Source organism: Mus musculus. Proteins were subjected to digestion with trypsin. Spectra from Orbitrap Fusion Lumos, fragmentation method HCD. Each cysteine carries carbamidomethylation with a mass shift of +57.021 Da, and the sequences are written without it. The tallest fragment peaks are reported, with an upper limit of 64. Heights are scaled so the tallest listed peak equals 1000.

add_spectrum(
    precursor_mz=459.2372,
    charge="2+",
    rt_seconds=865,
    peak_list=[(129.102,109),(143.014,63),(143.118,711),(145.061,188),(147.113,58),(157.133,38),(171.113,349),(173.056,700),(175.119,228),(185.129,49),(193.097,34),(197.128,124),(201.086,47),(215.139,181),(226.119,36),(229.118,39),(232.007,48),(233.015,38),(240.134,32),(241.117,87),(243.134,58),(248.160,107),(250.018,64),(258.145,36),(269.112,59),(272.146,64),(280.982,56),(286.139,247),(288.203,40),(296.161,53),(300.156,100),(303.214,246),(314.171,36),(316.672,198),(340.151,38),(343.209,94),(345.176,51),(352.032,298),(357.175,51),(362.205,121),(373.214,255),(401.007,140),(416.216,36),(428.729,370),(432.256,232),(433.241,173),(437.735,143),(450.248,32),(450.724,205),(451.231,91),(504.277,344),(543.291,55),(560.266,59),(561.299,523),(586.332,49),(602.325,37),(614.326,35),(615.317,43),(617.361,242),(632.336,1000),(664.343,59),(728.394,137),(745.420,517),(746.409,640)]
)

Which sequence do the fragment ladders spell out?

The 2+ precursor ion, m/z 459.2372, has neutral mass 916.460 Da.

Starting from water plus a proton (19.018), the y series reads from the C-terminus:
y1 175.119: +156.101 = R
y2 303.214: +128.095 = K
y3 432.256: +129.042 = E
y4 561.299: +129.043 = E
y5 632.336: +71.037 = A
y6 745.420: +113.084 = L/I
Between the last y ion and the whole peptide (MH+): 172.05 = a gap, perhaps D + G

b series, N-terminal end first, starting from the mass of a proton (1.007):
b 173.056: +172.049 = a gap, perhaps D + G
b 286.139: +113.083 = L/I
b 357.175: +71.036 = A

Result: (172.049 Da)LAEEKR, incomplete where a mass is shown. L stands for leucine or isoleucine, which have the same mass.

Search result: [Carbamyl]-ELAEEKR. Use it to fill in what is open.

Gap 172.049 -> [Carbamyl]-E (172.048)
The peptide's calculated mass is 916.461 Da.

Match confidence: strong
Fragment matches: 145.061 = a(1), 157.133 = int(LA-CO), 173.056 = b(1), 175.119 = y(1), 185.129 = int(LA), 201.086 = int(AE), 258.145 = a(2), 272.146 = y(4)-H2O^2+, 286.139 = b(2), 296.161 = int(LAE-H2O), 303.214 = y(2), 314.171 = int(LAE), 316.672 = y(5)^2+, 357.175 = b(3), 373.214 = y(6)^2+, 432.256 = y(3), 450.724 = prec-NH3^2+, 543.291 = y(4)-H2O, 561.299 = y(4), 614.326 = y(5)-H2O, 632.336 = y(5), 728.394 = y(6)-NH3, 745.420 = y(6)